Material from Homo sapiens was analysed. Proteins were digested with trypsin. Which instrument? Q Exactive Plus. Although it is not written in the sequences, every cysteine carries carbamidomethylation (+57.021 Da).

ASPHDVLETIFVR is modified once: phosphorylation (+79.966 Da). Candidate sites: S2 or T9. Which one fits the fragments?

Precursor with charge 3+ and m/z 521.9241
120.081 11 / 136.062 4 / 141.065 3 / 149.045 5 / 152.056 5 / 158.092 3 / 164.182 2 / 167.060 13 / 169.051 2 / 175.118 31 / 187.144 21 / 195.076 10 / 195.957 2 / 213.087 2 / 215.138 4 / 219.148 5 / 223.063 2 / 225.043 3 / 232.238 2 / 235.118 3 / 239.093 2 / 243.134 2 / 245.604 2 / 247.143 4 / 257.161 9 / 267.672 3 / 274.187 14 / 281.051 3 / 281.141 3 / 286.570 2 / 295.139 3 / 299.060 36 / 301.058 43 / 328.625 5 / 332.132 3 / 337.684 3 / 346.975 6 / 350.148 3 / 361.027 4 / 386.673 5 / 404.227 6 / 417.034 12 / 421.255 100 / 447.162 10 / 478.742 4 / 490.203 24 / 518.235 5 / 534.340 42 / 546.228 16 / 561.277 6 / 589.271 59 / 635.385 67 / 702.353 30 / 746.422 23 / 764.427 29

Assigned site S2: AS[+79.9663]PHDVLETIFVR. The site that agrees with y5 at 635.385 and y6 at 764.427 is S2 and not T9.

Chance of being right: 0.99
Explained peaks: 120.081 [Imm-F], 141.065 [b2-H3PO4], 158.092 [y1-NH3], 175.118 [y1], 187.144 [TI-CO internal], 215.138 [TI internal], 219.148 [FV-CO internal], 235.118 [PH internal], 243.134 [LE internal], 245.604 [b5-H3PO4^2+], 247.143 [FV internal], 257.161 [y2-NH3], 267.672 [y4^2+], 274.187 [y2], 295.139 [b6-H3PO4^2+], 350.148 [PHD internal], 404.227 [y3-NH3], 421.255 [y3], 490.203 [b5-H3PO4], 534.340 [y4], 589.271 [b6-H3PO4], 635.385 [y5], 702.353 [b7-H3PO4], 746.422 [y6-H2O], 764.427 [y6]